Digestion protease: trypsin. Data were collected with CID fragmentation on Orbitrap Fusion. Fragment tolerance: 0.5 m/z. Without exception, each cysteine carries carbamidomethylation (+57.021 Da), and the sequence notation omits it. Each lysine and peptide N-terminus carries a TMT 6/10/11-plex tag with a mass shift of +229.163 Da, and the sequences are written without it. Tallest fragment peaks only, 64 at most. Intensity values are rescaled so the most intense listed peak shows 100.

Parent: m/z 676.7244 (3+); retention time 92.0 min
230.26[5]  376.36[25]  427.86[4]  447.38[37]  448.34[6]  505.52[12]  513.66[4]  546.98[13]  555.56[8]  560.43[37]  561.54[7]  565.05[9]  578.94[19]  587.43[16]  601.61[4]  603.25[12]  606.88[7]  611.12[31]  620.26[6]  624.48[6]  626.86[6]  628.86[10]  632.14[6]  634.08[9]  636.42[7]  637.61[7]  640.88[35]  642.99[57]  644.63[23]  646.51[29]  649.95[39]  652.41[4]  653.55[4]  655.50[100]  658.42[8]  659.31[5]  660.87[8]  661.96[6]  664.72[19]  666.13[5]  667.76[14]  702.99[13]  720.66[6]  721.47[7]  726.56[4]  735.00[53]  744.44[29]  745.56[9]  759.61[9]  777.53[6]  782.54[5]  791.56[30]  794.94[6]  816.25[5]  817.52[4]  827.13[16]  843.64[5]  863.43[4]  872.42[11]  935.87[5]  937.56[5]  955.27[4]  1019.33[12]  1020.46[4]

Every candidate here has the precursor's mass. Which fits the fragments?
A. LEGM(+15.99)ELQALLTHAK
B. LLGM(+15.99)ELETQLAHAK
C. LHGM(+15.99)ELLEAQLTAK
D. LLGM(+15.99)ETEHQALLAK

D = LLGM(+15.99)ETEHQALLAK. Matching b and y ions: 6 for A, 10 for B, 6 for C and 16 for D.

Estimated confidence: 99%
Fragment assignments:
655.50	y4-18
642.99	b9^2
735.00	b11^2
560.43	y3
447.38	y2
791.56	b12^2
744.44	y5
376.36	y1
578.94	b8^2
827.13	b13^2
1019.33	b7
505.52	y7^2
872.42	y6 or b6-18
745.56	y5 M+1
634.08	b9-18^2
561.54	y3 M+1
448.34	y2 M+1
620.26	y9^2
843.64	y13^2
1020.46	b7 M+1